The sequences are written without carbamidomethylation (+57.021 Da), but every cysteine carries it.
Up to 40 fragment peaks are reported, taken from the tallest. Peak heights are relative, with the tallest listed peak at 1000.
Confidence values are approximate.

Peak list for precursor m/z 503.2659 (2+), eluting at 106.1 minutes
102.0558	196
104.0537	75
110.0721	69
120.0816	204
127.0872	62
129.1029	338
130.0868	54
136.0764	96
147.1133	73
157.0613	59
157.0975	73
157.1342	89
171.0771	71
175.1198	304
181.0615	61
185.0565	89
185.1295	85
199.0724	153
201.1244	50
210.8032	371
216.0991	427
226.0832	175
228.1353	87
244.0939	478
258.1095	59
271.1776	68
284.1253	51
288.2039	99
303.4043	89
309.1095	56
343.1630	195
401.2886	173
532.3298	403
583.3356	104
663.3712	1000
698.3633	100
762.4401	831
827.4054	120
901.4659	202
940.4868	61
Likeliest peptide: NEVMMILR
Confidence: near certain
Runners-up: none found
PTMs: none | Molecular formula: C42H76N12O12S2 | Monoisotopic mass: 1004.5147 Da | Mass error: +2.5 ppm | Intensity explained: 60% | Bond coverage: 6 of 7 | Protein: Large ribosomal subunit protein uL29m (mRpL47, Q8T3V6) | Precursor neutral mass: 1004.517 Da | Residues whose order the peaks leave open: N1-E2
Assigned peaks: 663.3712 (y5), 762.4401 (y6), 244.0939 (b2), 216.0991 (a2), 532.3298 (y4), 175.1198 (y1), 102.0558 (Imm-E), 343.1630 (b3), 226.0832 (b2-H2O), 401.2886 (y3), 288.2039 (y2), 104.0537 (Imm-M), 271.1776 (y2-NH3)
Probable co-eluting peptide: GVLALNLEDGTLHR, charge 3, m/z 503.28; its peaks: 157.0975 (b2), 583.3356 (y5), 698.3633 (y6), 827.4054 (y7), 940.4868 (y8)

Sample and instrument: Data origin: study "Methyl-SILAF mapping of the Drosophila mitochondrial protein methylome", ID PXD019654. This sample is of Drosophila melanogaster origin. Proteolytic enzyme: trypsin. Fragmentation was carried out by HCD.